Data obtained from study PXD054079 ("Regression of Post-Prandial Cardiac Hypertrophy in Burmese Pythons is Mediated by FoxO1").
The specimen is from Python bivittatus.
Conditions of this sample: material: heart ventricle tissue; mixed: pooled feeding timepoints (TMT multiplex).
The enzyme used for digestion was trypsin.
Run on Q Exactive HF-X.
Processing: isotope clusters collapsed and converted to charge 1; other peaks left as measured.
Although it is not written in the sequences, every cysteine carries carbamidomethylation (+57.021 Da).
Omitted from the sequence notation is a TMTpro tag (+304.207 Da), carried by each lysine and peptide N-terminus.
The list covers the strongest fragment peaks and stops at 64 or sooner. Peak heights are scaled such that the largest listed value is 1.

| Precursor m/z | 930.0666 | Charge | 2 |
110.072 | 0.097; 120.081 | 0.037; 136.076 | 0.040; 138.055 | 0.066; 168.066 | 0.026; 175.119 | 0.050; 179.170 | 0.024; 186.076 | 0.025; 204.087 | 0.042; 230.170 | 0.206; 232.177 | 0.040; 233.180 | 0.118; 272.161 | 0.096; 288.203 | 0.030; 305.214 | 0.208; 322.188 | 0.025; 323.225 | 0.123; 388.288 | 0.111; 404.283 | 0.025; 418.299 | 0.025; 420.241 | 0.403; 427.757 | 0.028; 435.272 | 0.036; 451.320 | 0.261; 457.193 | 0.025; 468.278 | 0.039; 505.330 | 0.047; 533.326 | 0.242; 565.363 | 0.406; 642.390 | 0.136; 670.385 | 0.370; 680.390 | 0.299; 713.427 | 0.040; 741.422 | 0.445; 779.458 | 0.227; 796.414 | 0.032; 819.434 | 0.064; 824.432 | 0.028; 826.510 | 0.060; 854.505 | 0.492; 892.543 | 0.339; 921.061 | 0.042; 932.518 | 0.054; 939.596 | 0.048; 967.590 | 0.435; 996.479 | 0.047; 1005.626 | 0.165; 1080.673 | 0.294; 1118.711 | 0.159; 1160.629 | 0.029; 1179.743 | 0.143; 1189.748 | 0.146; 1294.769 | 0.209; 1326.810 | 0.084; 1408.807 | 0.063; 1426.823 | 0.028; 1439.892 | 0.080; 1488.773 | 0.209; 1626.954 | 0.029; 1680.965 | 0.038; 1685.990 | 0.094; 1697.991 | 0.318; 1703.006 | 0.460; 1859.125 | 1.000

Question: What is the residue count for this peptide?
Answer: Number of residues: 11.

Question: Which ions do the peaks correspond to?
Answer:
| m/z | ion |
|---|---|
| 110.07 | imm. H |
| 305.21 | cleaved tag |
| 322.19 | int. LHA |
| 420.24 | b(1) |
| 427.76 | b(5)^2 |
| 435.27 | int. LHAL |
| 451.32 | y(1) |
| 505.33 | a(2) |
| 533.33 | b(2) |
| 565.36 | y(2) |
| 642.39 | a(3) |
| 670.39 | b(3) |
| 680.39 | y(3) |
| 713.43 | a(4) |
| 741.42 | b(4) |
| 779.46 | y(4) |
| 826.51 | a(5) |
| 854.51 | b(5) |
| 892.54 | y(5) |
| 921.06 | parent-H2O^2 |
| 939.60 | a(6) |
| 967.59 | b(6) |
| 1005.63 | y(6) |
| 1080.67 | b(7) |
| 1118.71 | y(7) |
| 1179.74 | b(8) |
| 1189.75 | y(8) |
| 1294.77 | b(9) |
| 1326.81 | y(9) |
| 1408.81 | b(10) |
| 1439.89 | y(10) |
| 1859.13 | parent |

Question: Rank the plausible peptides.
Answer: DLHALILVN(deam)NK
Certainty: almost certain

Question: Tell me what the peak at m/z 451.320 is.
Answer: That peak, m/z 451.320, is y(1): the last residue (K), charge 1+.

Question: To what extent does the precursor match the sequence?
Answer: From the calculated m/z, 930.0659, an error of +0.7 ppm follows.

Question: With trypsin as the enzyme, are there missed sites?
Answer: Count: 0.

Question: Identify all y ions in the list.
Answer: y1, y2, y3, y4, y5, y6, y7, y8, y9 and y10.